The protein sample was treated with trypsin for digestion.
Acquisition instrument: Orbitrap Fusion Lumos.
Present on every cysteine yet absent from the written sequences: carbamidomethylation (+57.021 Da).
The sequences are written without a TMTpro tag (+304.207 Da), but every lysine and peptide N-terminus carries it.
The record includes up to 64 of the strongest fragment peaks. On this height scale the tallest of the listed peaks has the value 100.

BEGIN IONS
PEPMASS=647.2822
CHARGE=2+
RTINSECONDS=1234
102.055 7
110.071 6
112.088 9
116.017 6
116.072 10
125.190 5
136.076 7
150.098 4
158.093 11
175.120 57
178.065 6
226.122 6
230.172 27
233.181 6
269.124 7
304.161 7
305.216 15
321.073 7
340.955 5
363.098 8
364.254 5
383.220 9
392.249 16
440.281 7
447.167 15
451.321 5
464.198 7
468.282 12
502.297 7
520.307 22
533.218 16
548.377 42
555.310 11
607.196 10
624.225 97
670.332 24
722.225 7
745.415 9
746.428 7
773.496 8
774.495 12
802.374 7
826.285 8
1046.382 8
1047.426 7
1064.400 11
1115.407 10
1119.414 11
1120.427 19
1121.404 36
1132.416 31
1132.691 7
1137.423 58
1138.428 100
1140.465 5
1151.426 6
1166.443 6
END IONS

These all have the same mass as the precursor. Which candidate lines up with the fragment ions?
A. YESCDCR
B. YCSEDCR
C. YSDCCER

Option C: YSDCCER.

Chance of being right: 99%
Peak assignments: 102.055 (immonium E) | 112.088 (immonium R-NH3) | 136.076 (immonium Y) | 158.093 (y1-NH3+) | 175.120 (y1+) | 304.161 (y2+) | 305.216 (intact tag) | 363.098 (internal SDC) | 440.281 (a1+) | 447.167 (y3-NH3+) | 464.198 (y3+) | 468.282 (b1+) | 555.310 (b2+) | 607.196 (y4-NH3+) | 624.225 (y4+) | 670.332 (b3+) | 722.225 (y5-NH3+) | 826.285 (y6+)